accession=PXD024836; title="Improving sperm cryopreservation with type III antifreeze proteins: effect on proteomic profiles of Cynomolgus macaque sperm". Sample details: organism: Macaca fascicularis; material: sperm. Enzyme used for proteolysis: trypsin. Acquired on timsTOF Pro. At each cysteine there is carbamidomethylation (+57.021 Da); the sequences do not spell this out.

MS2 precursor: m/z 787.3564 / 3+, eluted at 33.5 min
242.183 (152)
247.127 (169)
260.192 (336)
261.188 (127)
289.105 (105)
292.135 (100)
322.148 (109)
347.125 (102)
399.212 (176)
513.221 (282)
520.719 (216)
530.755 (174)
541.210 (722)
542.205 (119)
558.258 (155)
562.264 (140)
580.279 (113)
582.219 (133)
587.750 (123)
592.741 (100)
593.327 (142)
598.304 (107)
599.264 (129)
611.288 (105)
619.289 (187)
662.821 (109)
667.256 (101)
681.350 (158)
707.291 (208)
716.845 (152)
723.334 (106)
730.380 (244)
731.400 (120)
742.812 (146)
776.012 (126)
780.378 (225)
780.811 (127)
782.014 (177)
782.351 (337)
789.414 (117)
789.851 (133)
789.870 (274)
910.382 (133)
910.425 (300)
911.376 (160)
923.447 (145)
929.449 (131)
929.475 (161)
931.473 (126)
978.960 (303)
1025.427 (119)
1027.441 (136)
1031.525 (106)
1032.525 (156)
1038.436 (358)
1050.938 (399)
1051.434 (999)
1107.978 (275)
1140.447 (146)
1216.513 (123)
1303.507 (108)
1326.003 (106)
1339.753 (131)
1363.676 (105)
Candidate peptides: {"SGMQHPGSAGGAYETAQHFADIK": "very likely, 90%"}
Formula: C101H150N30O34S
Calculated monoisotopic mass: 2359.0651 Da
Explained intensity: 38%
Backbone bonds with an ion: 10 of 22
Precursor neutral mass: 2359.047 Da
Cleavage: one end was not made by the enzyme
Identified fragments: 260.192 (y2), 593.327 (y5), 730.380 (y6), 929.475 (y8), 580.279 (y10^2+), 789.870 (y15^2+), 910.425 (y18^2+), 978.960 (y19^2+), 541.210 (b5), 910.382 (b10), 1038.436 (b12), 1050.938 (b21^2+), 242.183 (y2-H2O), 716.845 (y13-H2O^2+), 592.741 (b13-NH3^2+), 707.291 (b15-H2O^2+), 742.812 (b16-H2O^2+), 513.221 (a5)